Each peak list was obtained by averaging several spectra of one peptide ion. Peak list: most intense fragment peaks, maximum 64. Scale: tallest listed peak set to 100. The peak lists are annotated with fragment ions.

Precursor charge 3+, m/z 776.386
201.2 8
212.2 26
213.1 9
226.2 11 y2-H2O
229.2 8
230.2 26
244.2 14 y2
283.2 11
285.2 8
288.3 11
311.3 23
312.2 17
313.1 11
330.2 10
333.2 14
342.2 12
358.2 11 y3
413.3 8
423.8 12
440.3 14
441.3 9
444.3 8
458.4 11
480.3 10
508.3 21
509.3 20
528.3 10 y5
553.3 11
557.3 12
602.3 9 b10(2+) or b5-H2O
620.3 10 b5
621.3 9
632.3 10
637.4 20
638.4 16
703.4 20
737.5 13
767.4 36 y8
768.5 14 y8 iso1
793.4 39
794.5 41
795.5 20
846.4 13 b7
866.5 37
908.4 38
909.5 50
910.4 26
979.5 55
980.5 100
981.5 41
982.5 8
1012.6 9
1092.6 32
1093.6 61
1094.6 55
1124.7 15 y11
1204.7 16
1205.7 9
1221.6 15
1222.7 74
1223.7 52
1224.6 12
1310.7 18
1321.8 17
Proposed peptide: C[+57.0215]MVTQPEILMLDEPAAGLNPK 90%
Mods: carbamidomethylation on C1; Molecular formula: C100H167N25O32S3; Calculated monoisotopic mass: 2326.1371 Da; Explained intensity: 10%; Cleavages seen: 7 of 20; Protein match: High-affinity branched-chain amino acid transport ATP-binding protein LivG (livG, P0A9S7); Organism: Escherichia coli; Residues whose order the peaks leave open: C1-Q5, P6-E7, I8-M10, L11-E13, P14-A16, G17-L18, P20-K21

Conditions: The biological material was derived from Escherichia coli. Frag. method: HCD. Low-resolution MS/MS; allow 0.5 m/z on fragment masses.